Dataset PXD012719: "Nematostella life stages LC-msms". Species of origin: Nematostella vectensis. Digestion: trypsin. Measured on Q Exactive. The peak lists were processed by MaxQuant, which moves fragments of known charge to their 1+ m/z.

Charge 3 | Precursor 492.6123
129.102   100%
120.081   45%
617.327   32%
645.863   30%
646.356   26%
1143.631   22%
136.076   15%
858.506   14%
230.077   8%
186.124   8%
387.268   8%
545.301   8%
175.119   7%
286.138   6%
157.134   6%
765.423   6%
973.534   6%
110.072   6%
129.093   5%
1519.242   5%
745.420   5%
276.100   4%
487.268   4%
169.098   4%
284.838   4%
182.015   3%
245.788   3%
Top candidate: GKFGIDLKDDVIR
How sure: 0.99
Modified residues: none
Theoretical neutral mass: 1474.8144 Da
Precursor error: +0.5 ppm
Intensity explained: 49%
Cleavages seen: 8 of 12
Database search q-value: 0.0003
Residues the ladder does not order: G1-K2, G4-I5, V11-I12
Peak labels:
120.081  Imm-F
169.098  b2-17
175.119  y1
186.124  b2
286.138  GID internal
387.268  y3
487.268  y8^2+
617.327  y5
645.863  y11^2+
745.420  y6
858.506  y7
973.534  y8
1143.631  y10